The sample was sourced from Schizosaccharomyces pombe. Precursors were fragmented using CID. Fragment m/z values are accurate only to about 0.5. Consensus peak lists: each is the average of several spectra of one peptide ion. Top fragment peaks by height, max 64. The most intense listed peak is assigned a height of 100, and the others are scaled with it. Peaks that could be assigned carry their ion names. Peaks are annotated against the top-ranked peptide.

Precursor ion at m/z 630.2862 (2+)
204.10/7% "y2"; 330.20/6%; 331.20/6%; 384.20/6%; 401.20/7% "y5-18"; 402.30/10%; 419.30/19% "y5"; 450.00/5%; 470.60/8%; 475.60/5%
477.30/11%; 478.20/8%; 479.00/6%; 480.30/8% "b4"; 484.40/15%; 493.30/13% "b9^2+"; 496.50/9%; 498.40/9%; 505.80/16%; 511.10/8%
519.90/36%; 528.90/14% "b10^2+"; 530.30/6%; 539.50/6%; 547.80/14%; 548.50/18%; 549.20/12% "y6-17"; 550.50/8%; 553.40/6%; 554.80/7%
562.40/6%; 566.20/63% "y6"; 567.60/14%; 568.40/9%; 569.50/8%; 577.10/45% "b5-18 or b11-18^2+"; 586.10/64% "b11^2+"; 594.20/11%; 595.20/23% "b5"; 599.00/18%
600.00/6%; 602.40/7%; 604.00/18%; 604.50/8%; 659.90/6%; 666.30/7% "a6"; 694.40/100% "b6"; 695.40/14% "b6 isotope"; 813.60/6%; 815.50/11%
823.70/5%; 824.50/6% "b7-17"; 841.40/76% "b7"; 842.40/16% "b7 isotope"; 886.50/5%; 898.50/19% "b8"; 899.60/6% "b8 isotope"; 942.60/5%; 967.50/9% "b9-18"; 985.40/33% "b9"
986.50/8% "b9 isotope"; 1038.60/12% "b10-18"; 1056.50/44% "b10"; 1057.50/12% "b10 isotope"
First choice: DHLNDVFGSANA
Probability correct: 0.99
Mods: none; Elemental formula: C53H78N16O20; Theoretical neutral mass: 1258.5578 Da; Bond coverage: 8 of 11; From protein: Uncharacterized protein C5H10.05c (SPAC5H10.05c, Q09677)